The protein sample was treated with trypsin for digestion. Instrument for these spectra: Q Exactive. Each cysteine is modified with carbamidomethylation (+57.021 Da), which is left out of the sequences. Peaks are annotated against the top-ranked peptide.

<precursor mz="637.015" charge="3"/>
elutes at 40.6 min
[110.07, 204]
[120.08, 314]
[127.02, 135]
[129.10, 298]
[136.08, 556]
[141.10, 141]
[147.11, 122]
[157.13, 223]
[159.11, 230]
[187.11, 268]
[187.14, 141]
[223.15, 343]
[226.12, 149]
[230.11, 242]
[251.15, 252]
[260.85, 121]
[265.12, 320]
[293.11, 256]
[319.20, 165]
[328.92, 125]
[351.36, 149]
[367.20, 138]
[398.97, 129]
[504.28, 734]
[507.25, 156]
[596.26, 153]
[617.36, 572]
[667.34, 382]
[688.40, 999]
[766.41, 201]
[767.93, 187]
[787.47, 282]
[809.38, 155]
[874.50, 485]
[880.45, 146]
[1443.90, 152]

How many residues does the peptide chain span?
18 residues in total.

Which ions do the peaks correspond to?
y(1) +K at 147.11 | y(3) +TA at 319.20 | y(5) +GQ at 504.28 | y(6) +L at 617.36 | y(7) +A at 688.40 | y(8) +V at 787.47 | y(9) +S at 874.50 | b(2) +YE at 293.11 | b(4) +LT at 507.25 | y(1)-H2O at 129.10 | a(2) at 265.12 | int(SV-CO) at 159.11 | int(SV) at 187.11 | int(TQ) at 230.11 | Y immonium at 136.08

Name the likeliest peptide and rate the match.
YELTQLTSVSVALGQTAK
Est. probability: 0.99
Not ruled out: none in contention

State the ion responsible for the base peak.
The peak at m/z 688.40 comes from y(7), that is, the last 7 residues (ALGQTAK), charge 1+.

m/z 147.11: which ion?
The peak at m/z 147.11 belongs to y(1), i.e. the last residue (K), charge 1+.

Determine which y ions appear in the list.
y1, y3, y5, y6, y7, y8 and y9.

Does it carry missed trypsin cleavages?
Count: 0.